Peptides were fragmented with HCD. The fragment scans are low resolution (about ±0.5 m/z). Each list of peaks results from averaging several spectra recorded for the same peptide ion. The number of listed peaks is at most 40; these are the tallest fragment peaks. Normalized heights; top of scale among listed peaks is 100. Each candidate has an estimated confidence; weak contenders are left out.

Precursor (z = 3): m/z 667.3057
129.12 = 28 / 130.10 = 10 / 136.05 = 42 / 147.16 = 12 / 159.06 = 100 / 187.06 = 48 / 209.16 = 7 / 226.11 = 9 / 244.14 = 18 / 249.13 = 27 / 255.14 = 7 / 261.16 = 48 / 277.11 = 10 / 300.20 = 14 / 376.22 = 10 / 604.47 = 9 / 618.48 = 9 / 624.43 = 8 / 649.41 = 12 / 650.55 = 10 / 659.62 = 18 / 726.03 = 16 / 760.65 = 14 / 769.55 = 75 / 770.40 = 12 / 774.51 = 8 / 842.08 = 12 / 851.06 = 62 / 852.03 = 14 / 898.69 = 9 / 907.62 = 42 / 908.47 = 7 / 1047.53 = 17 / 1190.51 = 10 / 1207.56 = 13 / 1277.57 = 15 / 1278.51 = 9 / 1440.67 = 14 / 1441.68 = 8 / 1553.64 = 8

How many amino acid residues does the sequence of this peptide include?
17 residues long.

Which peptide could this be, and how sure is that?
SVLYSDQC(cam)GSERELDNK
Assignment confidence: 99%

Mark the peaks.
129.12 is y1-H2O, 136.05 is immonium Y, 147.16 is y1, 159.06 is a2, 187.06 is b2, 244.14 is y2-NH3, 261.16 is y2, 300.20 is b3, 376.22 is y3, 604.47 is y10 2+, 618.48 is y5, 726.03 is y12 2+, 769.55 is y13 2+, 774.51 is y6, 842.08 is y14-H2O 2+, 851.06 is y14 2+, 907.62 is y15 2+, 1047.53 is y9, 1190.51 is y10-NH3, 1207.56 is y10

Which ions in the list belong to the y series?
y1, y2, y3, y5, y6, y9, y10, y12, y13, y14 and y15.